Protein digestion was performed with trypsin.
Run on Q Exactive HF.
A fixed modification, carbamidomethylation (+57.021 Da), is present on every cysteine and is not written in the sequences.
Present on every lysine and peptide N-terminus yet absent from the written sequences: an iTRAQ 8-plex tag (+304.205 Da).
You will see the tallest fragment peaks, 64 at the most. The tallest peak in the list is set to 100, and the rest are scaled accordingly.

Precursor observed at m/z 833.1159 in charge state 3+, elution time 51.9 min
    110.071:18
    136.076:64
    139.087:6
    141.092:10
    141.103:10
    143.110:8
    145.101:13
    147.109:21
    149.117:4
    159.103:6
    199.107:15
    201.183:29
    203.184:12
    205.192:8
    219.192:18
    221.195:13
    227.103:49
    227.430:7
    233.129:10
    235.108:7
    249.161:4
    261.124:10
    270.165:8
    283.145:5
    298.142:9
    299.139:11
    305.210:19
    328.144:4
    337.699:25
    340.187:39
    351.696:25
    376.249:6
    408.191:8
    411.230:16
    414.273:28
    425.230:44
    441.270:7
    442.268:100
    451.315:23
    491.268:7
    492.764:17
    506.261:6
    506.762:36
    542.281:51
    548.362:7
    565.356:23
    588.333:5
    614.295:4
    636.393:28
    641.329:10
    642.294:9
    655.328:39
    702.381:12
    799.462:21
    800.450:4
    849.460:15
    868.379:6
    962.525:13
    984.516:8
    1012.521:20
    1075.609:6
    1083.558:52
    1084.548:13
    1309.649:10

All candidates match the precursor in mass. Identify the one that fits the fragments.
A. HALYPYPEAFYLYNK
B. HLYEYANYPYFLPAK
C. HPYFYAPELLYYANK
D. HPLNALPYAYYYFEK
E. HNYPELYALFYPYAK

Option C. Matched fragment ions of the b and y series: 3 for A, 2 for B, 18 for C, 3 for D and 2 for E.

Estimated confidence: 0.99
Peaks accounted for: imm(H) = 110.071, imm(Y) = 136.076, int PE-CO = 199.107, int PE = 227.103, int PY-CO = 233.129, int YA = 235.108, int PY = 261.124, b2(2+) = 270.165, int APE = 298.142, tag ion = 305.210, int PEL = 340.187, b3(2+) = 351.696, int PYF = 408.191, a1 = 414.273, b4(2+) = 425.230, b1 = 442.268, y1 = 451.315, b5(2+) = 506.762, b6(2+) = 542.281, y2 = 565.356, y3 = 636.393, int PYFYA = 642.294, b8(2+) = 655.328, b3 = 702.381, y4 = 799.462, b4 = 849.460, y5 = 962.525, a5 = 984.516, b5 = 1012.521, y6 = 1075.609, b6 = 1083.558, b8 = 1309.649